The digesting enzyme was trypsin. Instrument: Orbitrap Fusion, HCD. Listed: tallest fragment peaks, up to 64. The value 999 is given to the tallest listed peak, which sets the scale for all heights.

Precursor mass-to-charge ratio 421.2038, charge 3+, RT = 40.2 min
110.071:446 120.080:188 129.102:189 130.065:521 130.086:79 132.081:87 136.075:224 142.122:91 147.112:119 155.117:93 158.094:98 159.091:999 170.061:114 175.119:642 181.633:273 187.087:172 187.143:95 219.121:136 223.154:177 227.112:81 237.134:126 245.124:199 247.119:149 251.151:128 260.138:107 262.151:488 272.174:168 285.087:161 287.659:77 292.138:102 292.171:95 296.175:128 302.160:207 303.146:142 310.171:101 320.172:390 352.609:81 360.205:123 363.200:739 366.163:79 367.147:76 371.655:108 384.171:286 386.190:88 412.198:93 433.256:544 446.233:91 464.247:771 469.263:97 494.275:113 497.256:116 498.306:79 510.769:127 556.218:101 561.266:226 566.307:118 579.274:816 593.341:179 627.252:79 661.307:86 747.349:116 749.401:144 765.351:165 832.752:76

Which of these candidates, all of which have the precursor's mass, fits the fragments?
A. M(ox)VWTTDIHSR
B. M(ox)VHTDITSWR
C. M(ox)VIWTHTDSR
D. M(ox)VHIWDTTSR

D fits best. Matching the b and y ions to the spectrum gives 2 for A, 2 for B, 2 for C and 8 for D.

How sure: 0.99
Marked peaks: y1 175.12; y2 262.15; y3 363.20; y4 464.25; y5 579.27; y6 765.35; b3 384.17; b4 497.26; y1-NH3 158.09; y2-NH3 245.12; y4-H2O 446.23; y5-H2O 561.27; y6-H2O 747.35; b3-CH4SO 320.17; b3-H2O 366.16; b4-CH4SO 433.26; a4 469.26; internal HI-CO 223.15; internal VH 237.13; internal HI 251.15; immonium H 110.07; immonium W 159.09